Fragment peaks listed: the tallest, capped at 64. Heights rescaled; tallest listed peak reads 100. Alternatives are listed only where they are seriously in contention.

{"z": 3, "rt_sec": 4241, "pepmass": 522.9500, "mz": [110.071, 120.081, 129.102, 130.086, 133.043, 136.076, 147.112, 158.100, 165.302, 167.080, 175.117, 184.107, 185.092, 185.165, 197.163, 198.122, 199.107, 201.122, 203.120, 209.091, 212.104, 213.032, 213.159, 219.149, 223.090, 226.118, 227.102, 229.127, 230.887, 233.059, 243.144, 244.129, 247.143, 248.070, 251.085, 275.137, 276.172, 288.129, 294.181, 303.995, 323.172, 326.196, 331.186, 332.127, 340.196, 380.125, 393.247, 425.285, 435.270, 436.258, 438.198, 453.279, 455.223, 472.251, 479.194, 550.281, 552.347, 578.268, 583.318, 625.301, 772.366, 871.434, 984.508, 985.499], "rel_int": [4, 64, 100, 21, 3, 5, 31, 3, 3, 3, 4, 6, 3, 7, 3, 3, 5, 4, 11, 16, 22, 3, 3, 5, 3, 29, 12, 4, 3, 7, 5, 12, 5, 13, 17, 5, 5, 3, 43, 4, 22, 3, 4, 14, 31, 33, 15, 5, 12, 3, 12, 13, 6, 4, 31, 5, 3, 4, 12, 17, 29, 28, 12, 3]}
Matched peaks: F immonium (120.081); y1-H2O (129.102); y1-NH3 (130.086); y1 (147.112); int. PN-CO (184.107); int. LV-CO (185.165); int. PN (212.104); int. LV (213.159); int. VF-CO (219.149); int. FC-CO (223.090); b2-H2O (226.118); b2-NH3 (227.102); int. CE (233.059); int. NK (243.144); b2 (244.129); int. VF (247.143); int. FC (251.085); y2-H2O (276.172); y2 (294.181); b3-H2O (323.172); int. CEV (332.127); int. PNK (340.196); int. FCE (380.125); y3 (393.247); b4-NH3 (438.198); int. PNKL (453.279); b4 (455.223); int. VFCE (479.194); int. PNKLV (552.347); b5 (583.318); y5 (625.301); y6 (772.366); y7 (871.434)
Ranking:
- KDPNKLVFCEVFK: high, 99%
Elemental formula: C73H115N17O19S | Calculated mass: 1565.8276 Da | Precursor error: +0.4 ppm | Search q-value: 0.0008 | Source protein: Glutamine synthetase (GLUL, A0ABI7WDJ3) | Organism: Felis catus | Order taken from the database: K1-D2, P3-N4, C9-E10

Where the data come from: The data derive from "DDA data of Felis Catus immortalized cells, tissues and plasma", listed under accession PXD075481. organism=Felis catus. Resource study building a PeptideAtlas of the domestic cat proteome from immortalized feline cell lines, several tissues and serum using DDA proteomics. Tissues come from a single healthy cat, acquired as technical replicate runs; the aim is identification coverage, not comparison between groups. Experimental condition: material: brain tissue; health: healthy. The sample was digested using trypsin. Note that the data were acquired on Q Exactive HF with HCD fragmentation.